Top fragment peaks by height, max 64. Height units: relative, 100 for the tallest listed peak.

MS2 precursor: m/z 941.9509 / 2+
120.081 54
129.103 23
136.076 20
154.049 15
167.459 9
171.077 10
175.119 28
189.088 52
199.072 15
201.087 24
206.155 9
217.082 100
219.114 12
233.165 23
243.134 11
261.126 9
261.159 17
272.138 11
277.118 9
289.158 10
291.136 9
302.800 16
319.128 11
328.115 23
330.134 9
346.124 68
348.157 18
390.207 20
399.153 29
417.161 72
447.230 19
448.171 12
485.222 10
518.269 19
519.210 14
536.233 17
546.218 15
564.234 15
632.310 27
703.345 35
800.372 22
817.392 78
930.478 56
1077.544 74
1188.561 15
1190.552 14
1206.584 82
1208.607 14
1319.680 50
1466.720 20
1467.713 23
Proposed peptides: {"SEEAFIEFLNANAGTNR": 0.99}
Modifications: none
Formula: C81H123N23O29
Calculated monoisotopic mass: 1881.8857 Da
Backbone bonds with an ion: 15 of 16
Measured neutral mass: 1881.887 Da
Order not shown by the fragments: S1-E2
Peak annotations: 120.081: F immonium; 175.119: y1; 189.088: a2; 199.072: b2-H2O; 201.087: int. EA; 217.082: b2; 219.114: int. AF; 233.165: int. FI-CO; 243.134: int. IE; 261.159: int. FI; 272.138: y2-NH3; 277.118: int. EF; 289.158: y2; 328.115: b3-H2O; 346.124: b3; 348.157: int. EAF; 390.207: y3; 399.153: b4-H2O; 417.161: b4; 447.230: y4; 518.269: y5; 536.233: a5; 546.218: b5-H2O; 564.234: b5; 632.310: y6; 703.345: y7; 800.372: y8-NH3; 817.392: y8; 930.478: y9; 1077.544: y10; 1206.584: y11; 1319.680: y12

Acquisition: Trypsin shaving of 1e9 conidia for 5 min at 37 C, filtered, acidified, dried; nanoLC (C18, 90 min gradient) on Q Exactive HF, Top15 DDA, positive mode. Conditions of this sample: material: conidial surface peptides (trypsin shaving); medium: potato dextrose agar. The enzyme used for digestion was trypsin. MS used: Q Exactive HF.